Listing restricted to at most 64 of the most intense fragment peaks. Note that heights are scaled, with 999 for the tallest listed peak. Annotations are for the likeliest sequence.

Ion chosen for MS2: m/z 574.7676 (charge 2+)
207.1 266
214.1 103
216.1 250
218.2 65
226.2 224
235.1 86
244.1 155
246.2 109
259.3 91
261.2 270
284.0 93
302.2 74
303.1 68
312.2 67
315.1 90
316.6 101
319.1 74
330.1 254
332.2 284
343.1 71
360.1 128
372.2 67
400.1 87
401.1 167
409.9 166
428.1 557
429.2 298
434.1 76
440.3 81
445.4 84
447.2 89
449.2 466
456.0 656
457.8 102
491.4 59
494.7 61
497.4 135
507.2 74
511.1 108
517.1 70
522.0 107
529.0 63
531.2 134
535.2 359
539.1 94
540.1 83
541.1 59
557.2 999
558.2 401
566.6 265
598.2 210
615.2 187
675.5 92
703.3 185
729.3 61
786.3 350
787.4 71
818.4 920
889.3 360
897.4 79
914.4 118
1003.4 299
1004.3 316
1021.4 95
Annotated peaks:
440.3  y3
497.4  y4
598.2  y5
729.3  y6
786.3  y7
914.4  y8
457.8  y8^2
235.1  b2
897.4  y8-NH3
218.2  b2-NH3
207.1  a2
787.4  y7 M+1
Ranking:
1) AYQGMTGHQR, probability 99%
Mods: none; Calculated mass: 1147.5193 Da; Precursor error: +1.2 ppm; Intensity explained: 13%; Bonds covered: 6 of 9; Precursor neutral mass: 1147.521 Da

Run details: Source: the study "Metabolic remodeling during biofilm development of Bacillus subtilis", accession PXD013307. The material is from Bacillus subtilis subsp. subtilis NCIB 3610 = ATCC 6051 = DSM 10. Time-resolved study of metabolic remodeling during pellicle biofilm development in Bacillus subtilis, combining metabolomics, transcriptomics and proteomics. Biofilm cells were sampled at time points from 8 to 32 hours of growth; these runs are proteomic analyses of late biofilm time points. The sample: strain: NCIB 3610; material: pellicle biofilm cells; time: 32 h. The sample was digested using trypsin. Ion dissociation was performed by HCD. Low-resolution MS/MS; allow 0.5 m/z on fragment masses.